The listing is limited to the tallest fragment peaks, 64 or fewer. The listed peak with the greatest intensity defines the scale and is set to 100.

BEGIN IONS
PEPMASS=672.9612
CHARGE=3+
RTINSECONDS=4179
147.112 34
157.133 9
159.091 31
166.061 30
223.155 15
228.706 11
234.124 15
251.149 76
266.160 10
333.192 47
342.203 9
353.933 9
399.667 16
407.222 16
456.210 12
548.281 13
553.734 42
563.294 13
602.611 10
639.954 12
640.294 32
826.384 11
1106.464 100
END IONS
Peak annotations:
y1: 147.112
y2: 333.192
y9: 1106.464
y9^2: 553.734
b2: 251.149
b7^2: 456.210
b5-98: 548.281
b7-98^2: 407.222
a2: 223.155
internal HK: 266.160
W immonium: 159.091
Putative peptide: LHS(ph)LDHKPDESSEEWK [0.90]
Modified residues: phosphorylation on S3; Elemental formula: C84H126N23O33P; Mass error: -0.4 ppm; Explained intensity: 69%; Backbone bonds with an ion: 4 of 15; Residues the ladder does not order: L1-H2, S3-K7, P8-E14

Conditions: The sample is from Caenorhabditis elegans. Experimental condition: material: whole animals, neuronal proteins labelled by TurboID; genotype: pan-neuronal pkc-1(A160E) gain of function; pan-neuronal TurboID; time: young adult; extract: streptavidin-enriched proteins, phosphopeptides. Protease used: trypsin. MS/MS on Q Exactive HF, fragmentation by HCD.